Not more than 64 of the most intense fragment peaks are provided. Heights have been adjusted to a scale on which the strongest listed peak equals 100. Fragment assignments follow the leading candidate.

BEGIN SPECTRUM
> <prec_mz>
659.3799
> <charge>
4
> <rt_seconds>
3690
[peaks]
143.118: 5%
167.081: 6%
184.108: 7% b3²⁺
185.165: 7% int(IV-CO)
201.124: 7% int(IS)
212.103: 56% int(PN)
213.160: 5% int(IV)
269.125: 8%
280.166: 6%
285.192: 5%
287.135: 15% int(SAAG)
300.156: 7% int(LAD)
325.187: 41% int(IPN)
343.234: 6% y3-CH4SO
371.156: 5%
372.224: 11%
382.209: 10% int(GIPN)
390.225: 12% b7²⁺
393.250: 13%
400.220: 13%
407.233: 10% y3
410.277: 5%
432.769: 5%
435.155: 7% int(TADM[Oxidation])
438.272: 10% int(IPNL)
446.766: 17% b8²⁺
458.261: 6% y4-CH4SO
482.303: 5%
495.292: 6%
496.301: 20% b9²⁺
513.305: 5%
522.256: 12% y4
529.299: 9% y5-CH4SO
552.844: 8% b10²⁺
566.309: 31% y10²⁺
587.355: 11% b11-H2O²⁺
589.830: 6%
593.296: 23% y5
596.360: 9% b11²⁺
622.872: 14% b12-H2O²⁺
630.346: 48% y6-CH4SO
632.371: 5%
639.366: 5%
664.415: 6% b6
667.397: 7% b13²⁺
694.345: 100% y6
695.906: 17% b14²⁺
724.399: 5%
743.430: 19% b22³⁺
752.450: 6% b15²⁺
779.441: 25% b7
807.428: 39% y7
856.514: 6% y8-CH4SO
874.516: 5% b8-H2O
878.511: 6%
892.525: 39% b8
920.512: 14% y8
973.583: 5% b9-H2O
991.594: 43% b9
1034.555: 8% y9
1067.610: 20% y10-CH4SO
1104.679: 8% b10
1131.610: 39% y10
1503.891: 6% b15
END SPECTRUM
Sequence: KHTILADIVISAAGIPNLITADM[Oxidation]IK
Estimated probability: 99%
Competing matches: none found
Formula: C118H204N30O35S
Source protein: Bifunctional methylenetetrahydrofolate dehydrogenase/cyclohydrolase, mitochondrial (MTHFD2, P13995)
Location: 242-266
Organism: Homo sapiens
Order not fixed by the main ion series: K1-T3, I4-A6, M23-K25

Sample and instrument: The material is from Homo sapiens. Proteins were subjected to digestion with trypsin. Note that fragmentation was by HCD.